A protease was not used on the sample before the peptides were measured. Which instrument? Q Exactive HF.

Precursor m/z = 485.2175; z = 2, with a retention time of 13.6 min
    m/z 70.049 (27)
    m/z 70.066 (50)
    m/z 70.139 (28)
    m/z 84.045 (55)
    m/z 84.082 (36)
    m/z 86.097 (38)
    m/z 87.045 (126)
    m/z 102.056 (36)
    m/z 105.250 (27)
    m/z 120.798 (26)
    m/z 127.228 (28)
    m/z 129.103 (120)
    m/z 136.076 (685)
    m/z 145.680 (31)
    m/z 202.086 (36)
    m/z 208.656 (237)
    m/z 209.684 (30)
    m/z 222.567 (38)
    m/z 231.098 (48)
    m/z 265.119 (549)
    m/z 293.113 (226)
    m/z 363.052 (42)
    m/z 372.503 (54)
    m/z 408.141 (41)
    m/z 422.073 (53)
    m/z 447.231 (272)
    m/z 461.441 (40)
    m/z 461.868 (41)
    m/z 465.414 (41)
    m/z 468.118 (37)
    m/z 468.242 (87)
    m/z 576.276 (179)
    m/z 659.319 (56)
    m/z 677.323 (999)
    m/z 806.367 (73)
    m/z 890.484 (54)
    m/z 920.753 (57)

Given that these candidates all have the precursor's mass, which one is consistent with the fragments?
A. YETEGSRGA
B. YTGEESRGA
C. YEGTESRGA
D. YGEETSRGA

Answer: A (YETEGSRGA). Matches among the b and y ions: 5 for A, 2 for B, 3 for C and 1 for D.

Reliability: 99%
Identified fragments:
84.045  imm(E-H2O)
102.056  imm(E)
136.076  imm(Y)
231.098  ET internal
265.119  a2
293.113  b2
447.231  y5
576.276  y6
659.319  y7-H2O
677.323  y7
806.367  y8